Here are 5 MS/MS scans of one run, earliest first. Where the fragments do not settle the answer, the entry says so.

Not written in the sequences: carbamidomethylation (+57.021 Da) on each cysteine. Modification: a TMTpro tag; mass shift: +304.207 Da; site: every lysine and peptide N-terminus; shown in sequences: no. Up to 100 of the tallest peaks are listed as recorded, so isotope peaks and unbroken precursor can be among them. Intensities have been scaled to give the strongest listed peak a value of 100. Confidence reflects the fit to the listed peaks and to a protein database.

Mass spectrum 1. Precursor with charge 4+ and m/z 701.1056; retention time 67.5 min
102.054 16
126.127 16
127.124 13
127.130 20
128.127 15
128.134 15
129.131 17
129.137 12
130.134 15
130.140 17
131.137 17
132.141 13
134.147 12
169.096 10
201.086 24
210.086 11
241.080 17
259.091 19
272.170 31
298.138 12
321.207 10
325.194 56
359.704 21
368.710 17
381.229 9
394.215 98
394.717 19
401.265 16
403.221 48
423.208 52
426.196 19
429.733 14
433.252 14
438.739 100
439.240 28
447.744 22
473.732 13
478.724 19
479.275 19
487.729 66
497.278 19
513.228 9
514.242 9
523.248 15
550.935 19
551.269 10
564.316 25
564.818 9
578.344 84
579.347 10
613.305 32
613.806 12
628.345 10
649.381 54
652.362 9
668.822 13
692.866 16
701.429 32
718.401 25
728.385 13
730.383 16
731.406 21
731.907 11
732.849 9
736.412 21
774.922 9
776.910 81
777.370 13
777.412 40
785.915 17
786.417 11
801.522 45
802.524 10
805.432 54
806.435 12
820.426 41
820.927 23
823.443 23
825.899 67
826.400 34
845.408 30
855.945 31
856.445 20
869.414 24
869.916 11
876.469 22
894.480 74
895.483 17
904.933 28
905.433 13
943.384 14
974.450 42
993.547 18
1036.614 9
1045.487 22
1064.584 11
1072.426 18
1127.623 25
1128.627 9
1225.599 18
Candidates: {"SSVASSAVASPAEQPCS(+79.97)PKPR": "near certain"}
Peaks accounted for: 272.170 = y2 | 801.522 = y4 | 401.265 = y4(2+) | 1225.599 = y7 | 613.305 = y7(2+) | 777.370 = y10(2+) | 825.899 = y11(2+) | 550.935 = y11(3+) | 869.414 = y12(2+) | 904.933 = y13(2+) | 479.275 = b2 | 578.344 = b3 | 649.381 = b4 | 736.412 = b5 | 823.443 = b6 | 894.480 = b7 | 993.547 = b8 | 1064.584 = b9 | 1127.623 = y7-98 | 564.316 = y7-98(2+) | 628.345 = y8-98(2+) | 668.822 = y8-17(2+) | 692.866 = y9-98(2+) | 732.849 = y9-18(2+) | 728.385 = y10-98(2+) | 776.910 = y11-98(2+) | 820.426 = y12-98(2+) | 855.945 = y13-98(2+) | 718.401 = b5-18 | 805.432 = b6-18 | 876.469 = b7-18 | 169.096 = PA internal | 201.086 = AE internal | 298.138 = PAE internal | 426.196 = PAEQ internal | 523.248 = PAEQP internal | 102.054 = imm. E | 126.127 = tag reporter | 127.124 = tag reporter | 127.130 = tag reporter | 128.127 = tag reporter | 128.134 = tag reporter | 129.131 = tag reporter | 129.137 = tag reporter | 130.134 = tag reporter | 130.140 = tag reporter | 131.137 = tag reporter | 132.141 = tag reporter | 134.147 = tag reporter | 551.269 = y11(3+) 13C | 564.818 = y7-98(2+) 13C | 579.347 = b3 13C | 613.806 = y7(2+) 13C | 777.412 = y11-98(2+) 13C | 802.524 = y4 13C | 806.435 = b6-18 13C | 820.927 = y12-98(2+) 13C | 826.400 = y11(2+) 13C | 856.445 = y13-98(2+) 13C | 869.916 = y12(2+) 13C | 895.483 = b7 13C | 905.433 = y13(2+) 13C | 1128.627 = y7-98 13C

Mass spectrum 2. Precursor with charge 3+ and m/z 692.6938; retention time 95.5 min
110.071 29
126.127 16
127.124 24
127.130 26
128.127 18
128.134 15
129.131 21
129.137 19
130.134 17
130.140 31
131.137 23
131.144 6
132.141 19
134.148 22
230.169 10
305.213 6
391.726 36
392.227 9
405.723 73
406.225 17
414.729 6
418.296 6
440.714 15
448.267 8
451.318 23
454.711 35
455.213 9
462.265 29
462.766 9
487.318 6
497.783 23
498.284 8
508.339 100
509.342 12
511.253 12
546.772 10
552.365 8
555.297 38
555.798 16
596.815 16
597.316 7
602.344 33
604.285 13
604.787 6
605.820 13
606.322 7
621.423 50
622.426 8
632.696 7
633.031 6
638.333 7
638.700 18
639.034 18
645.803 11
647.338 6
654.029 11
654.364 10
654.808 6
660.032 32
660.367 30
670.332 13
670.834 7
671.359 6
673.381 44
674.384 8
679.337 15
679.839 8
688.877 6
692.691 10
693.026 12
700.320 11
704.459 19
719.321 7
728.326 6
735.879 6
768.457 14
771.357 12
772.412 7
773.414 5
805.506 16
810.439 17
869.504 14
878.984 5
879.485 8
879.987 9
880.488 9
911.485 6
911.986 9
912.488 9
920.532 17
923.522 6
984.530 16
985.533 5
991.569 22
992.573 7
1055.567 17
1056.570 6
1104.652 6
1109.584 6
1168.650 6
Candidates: {"IS(+79.97)DAHLADTM(+15.99)IGK": "near certain"}
Peaks accounted for: 451.318 = y1 | 508.339 = y2 | 621.423 = y3 | 768.457 = y4 | 869.504 = y5 | 984.530 = y6 | 1055.567 = y7 | 1168.650 = y8 | 688.877 = y10(2+) | 418.296 = b1 | 700.320 = b3 | 771.357 = b4 | 454.711 = b5(2+) | 511.253 = b6(2+) | 546.772 = b7(2+) | 604.285 = b8(2+) | 654.808 = b9(2+) | 728.326 = b10(2+) | 704.459 = y4-64 | 805.506 = y5-64 | 920.532 = y6-64 | 991.569 = y7-64 | 1104.652 = y8-64 | 487.318 = b2-98 | 602.344 = b3-98 | 673.381 = b4-98 | 810.439 = b5-98 | 405.723 = b5-98(2+) | 923.522 = b6-98 | 462.265 = b6-98(2+) | 497.783 = b7-98(2+) | 1109.584 = b8-98 | 555.297 = b8-98(2+) | 605.820 = b9-98(2+) | 645.803 = b9-18(2+) | 679.337 = b10-98(2+) | 719.321 = b10-18(2+) | 735.879 = b11-98(2+) | 660.032 = p-98(3+) | 671.359 = p-64(3+) | 692.691 = p(3+) | 110.071 = imm. H | 305.213 = whole tag | 126.127 = tag reporter | 127.124 = tag reporter | 127.130 = tag reporter | 128.127 = tag reporter | 128.134 = tag reporter | 129.131 = tag reporter | 129.137 = tag reporter | 130.134 = tag reporter | 130.140 = tag reporter | 131.137 = tag reporter | 131.144 = tag reporter | 132.141 = tag reporter | 134.148 = tag reporter | 406.225 = b5-98(2+) 13C | 455.213 = b5(2+) 13C | 462.766 = b6-98(2+) 13C | 498.284 = b7-98(2+) 13C | 509.342 = y2 13C | 555.798 = b8-98(2+) 13C | 604.787 = b8(2+) 13C | 606.322 = b9-98(2+) 13C | 622.426 = y3 13C | 660.367 = p-98(3+) 13C | 674.384 = b4-98 13C | 679.839 = b10-98(2+) 13C | 693.026 = p(3+) 13C | 985.533 = y6 13C | 992.573 = y7-64 13C | 1056.570 = y7 13C

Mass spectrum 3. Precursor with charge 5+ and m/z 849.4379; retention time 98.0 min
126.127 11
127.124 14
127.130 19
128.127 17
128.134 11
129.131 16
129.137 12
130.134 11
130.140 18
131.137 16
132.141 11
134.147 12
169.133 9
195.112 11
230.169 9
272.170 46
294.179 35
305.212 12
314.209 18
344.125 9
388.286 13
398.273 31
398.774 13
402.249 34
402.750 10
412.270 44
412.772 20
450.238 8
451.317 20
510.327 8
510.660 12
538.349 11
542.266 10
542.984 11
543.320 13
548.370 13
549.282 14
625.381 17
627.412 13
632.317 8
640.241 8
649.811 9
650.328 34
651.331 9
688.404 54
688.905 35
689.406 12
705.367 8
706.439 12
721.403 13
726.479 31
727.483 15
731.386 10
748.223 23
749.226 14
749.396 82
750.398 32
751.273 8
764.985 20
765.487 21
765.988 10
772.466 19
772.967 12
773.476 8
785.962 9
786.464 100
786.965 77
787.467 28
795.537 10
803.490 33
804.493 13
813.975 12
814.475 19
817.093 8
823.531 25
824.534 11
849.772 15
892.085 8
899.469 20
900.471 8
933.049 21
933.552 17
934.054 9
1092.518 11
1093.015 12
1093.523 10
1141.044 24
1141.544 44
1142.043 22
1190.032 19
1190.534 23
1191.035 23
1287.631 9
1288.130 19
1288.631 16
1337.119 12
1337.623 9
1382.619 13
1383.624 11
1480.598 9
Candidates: {"EDTVPPKPVPPVPPPTQHLQPEGDVSQQSGGS(+79.97)PR": "very likely"}
Peaks accounted for: 272.170 = y2 | 640.241 = y6 | 1480.598 = y14 | 1190.032 = y22(2+) | 549.282 = b2 | 650.328 = b3 | 749.396 = b4 | 688.404 = b7(2+) | 786.464 = b9(2+) | 933.049 = b12(2+) | 542.266 = y6-98 | 751.273 = y7-17 | 1382.619 = y14-98 | 1092.518 = y21-98(2+) | 1141.044 = y22-98(2+) | 1287.631 = y25-98(2+) | 632.317 = b3-18 | 731.386 = b4-18 | 721.403 = a4 | 294.179 = VPP internal | 627.412 = PPK internal | 705.367 = PTQHLQ internal | 726.479 = VPPK internal | 823.531 = PPKPV internal | 305.212 = whole tag | 126.127 = tag reporter | 127.124 = tag reporter | 127.130 = tag reporter | 128.127 = tag reporter | 128.134 = tag reporter | 129.131 = tag reporter | 129.137 = tag reporter | 130.134 = tag reporter | 130.140 = tag reporter | 131.137 = tag reporter | 132.141 = tag reporter | 134.147 = tag reporter | 651.331 = b3 13C | 688.905 = b7(2+) 13C | 689.406 = b7(2+) 13C2 | 727.483 = VPPK internal 13C | 750.398 = b4 13C | 786.965 = b9(2+) 13C | 787.467 = b9(2+) 13C2 | 824.534 = PPKPV internal 13C | 933.552 = b12(2+) 13C | 934.054 = b12(2+) 13C2 | 1093.015 = y21-98(2+) 13C | 1093.523 = y21-98(2+) 13C2 | 1141.544 = y22-98(2+) 13C | 1142.043 = y22-98(2+) 13C2 | 1190.534 = y22(2+) 13C | 1191.035 = y22(2+) 13C2 | 1288.130 = y25-98(2+) 13C | 1288.631 = y25-98(2+) 13C2 | 1383.624 = y14-98 13C

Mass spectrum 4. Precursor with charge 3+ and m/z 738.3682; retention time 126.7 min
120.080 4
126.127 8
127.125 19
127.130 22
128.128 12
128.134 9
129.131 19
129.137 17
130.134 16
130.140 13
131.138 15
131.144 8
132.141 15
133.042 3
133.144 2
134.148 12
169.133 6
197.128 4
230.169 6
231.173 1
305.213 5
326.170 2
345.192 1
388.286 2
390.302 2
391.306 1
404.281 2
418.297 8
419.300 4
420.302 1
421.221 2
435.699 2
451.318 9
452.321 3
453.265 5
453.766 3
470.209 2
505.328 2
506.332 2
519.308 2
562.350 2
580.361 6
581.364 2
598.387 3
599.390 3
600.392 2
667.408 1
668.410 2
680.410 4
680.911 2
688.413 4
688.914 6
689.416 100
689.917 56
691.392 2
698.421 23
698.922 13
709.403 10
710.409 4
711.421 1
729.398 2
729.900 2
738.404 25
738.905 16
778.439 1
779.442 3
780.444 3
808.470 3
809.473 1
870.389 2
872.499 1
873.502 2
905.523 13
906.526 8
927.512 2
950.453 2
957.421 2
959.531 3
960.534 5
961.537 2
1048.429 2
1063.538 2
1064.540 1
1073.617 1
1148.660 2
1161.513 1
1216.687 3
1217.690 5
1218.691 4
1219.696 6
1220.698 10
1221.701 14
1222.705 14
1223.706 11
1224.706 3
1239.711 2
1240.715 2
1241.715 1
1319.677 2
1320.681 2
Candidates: {"VDS(+79.97)TTCLFPVEEK": "likely", "VDST(+79.97)TCLFPVEEK": "long shot"}
Peaks accounted for, assuming the first: 451.318 = y1 | 580.361 = y2 | 709.403 = y3 | 808.470 = y4 | 905.523 = y5 | 453.265 = y5(2+) | 404.281 = b1 | 519.308 = b2 | 1048.429 = b6 | 1161.513 = b7 | 562.350 = y2-18 | 691.392 = y3-18 | 870.389 = b5-18 | 950.453 = b6-98 | 1063.538 = b7-98 | 120.080 = imm. F | 133.042 = imm. C(cam) | 305.213 = whole tag | 126.127 = tag reporter | 127.125 = tag reporter | 127.130 = tag reporter | 128.128 = tag reporter | 128.134 = tag reporter | 129.131 = tag reporter | 129.137 = tag reporter | 130.134 = tag reporter | 130.140 = tag reporter | 131.138 = tag reporter | 131.144 = tag reporter | 132.141 = tag reporter | 133.144 = tag reporter | 134.148 = tag reporter | 452.321 = y1 13C | 453.766 = y5(2+) 13C | 581.364 = y2 13C | 710.409 = y3 13C | 809.473 = y4 13C | 906.526 = y5 13C | 1064.540 = b7-98 13C

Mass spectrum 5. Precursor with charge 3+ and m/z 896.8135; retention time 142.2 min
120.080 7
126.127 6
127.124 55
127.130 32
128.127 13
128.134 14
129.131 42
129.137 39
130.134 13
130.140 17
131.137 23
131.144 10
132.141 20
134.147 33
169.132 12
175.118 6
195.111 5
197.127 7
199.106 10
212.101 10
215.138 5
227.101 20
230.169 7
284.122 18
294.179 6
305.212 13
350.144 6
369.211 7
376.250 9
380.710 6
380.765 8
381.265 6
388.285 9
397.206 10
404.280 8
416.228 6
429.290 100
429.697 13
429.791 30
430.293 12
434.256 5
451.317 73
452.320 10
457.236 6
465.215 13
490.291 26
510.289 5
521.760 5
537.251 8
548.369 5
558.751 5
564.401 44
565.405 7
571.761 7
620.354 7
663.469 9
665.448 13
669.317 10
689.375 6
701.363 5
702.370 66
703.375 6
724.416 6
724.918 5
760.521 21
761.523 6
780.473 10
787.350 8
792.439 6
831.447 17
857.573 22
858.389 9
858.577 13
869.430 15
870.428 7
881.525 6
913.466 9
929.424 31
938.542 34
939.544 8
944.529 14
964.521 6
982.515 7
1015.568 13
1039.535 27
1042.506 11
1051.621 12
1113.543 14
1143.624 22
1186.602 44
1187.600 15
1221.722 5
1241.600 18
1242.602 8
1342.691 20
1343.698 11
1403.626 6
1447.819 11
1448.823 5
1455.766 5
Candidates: {"SVS(+79.97)EAALAQPEGLLGTDTLK": "likely", "S(+79.97)VSEAALAQPEGLLGTDTLK": "long shot"}
Peaks accounted for, assuming the first: 451.317 = y1 | 564.401 = y2 | 665.448 = y3 | 780.473 = y4 | 881.525 = y5 | 938.542 = y6 | 1051.621 = y7 | 1221.722 = y9 | 1447.819 = y11 | 724.416 = y11(2+) | 787.350 = b4 | 858.389 = b5 | 929.424 = b6 | 1042.506 = b7 | 1113.543 = b8 | 1241.600 = b9 | 689.375 = b4-98 | 831.447 = b6-98 | 944.529 = b7-98 | 1015.568 = b8-98 | 1143.624 = b9-98 | 284.122 = PEG internal | 397.206 = PEGL internal | 510.289 = PEGLL internal | 305.212 = whole tag | 126.127 = tag reporter | 127.124 = tag reporter | 127.130 = tag reporter | 128.127 = tag reporter | 128.134 = tag reporter | 129.131 = tag reporter | 129.137 = tag reporter | 130.134 = tag reporter | 130.140 = tag reporter | 131.137 = tag reporter | 131.144 = tag reporter | 132.141 = tag reporter | 134.147 = tag reporter | 452.320 = y1 13C | 565.405 = y2 13C | 724.918 = y11(2+) 13C | 939.544 = y6 13C | 1242.602 = b9 13C | 1448.823 = y11 13C

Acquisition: Phosphoproteomics runs (pSer/pThr/pTyr) of TMT-labelled multiplexed samples, acquired in several TMT batches, each fractionated before LC-MS. The digestion used trypsin. Fragmentation used: HCD.